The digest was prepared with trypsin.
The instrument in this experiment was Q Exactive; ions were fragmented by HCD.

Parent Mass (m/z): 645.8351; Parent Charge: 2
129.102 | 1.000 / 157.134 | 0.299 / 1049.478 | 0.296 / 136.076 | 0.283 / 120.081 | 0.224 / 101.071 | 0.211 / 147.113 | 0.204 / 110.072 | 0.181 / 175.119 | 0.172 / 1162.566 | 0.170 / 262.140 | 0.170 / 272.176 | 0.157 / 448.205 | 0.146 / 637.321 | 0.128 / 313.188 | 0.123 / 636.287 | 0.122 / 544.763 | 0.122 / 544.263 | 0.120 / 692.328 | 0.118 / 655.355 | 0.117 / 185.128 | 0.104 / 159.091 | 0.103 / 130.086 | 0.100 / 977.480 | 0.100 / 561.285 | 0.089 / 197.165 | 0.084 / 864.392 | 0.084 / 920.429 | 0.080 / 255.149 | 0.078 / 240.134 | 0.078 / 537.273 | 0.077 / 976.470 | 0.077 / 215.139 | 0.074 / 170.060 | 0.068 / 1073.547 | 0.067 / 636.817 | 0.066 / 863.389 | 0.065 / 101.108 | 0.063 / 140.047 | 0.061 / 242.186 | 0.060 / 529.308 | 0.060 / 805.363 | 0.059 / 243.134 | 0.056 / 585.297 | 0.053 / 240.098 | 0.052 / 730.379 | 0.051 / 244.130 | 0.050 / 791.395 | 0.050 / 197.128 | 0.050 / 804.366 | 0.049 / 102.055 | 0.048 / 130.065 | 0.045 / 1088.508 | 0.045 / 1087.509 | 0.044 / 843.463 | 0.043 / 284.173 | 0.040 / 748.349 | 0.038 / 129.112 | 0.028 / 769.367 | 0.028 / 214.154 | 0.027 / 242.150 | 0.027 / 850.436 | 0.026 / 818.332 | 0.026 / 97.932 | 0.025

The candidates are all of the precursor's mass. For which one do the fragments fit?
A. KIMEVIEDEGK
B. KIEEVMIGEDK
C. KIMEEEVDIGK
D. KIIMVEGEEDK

B, sequence KIEEVMIGEDK. b and y ions matched: 7 for A, 11 for B, 5 for C and 6 for D.

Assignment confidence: 0.99
Matched peaks:
mz,ion
147.113,y1+
262.140,y2+
448.205,y4+
561.285,y5+
692.328,y6+
791.395,y7+
1049.478,y9+
1162.566,y10+
242.186,b2+
730.379,b6+
843.463,b7+
129.102,y1-H2O+
130.086,y1-NH3+
244.130,y2-H2O+
544.263,y5-NH3+
101.108,a1+
637.321,p-NH3++
102.055,Imm-E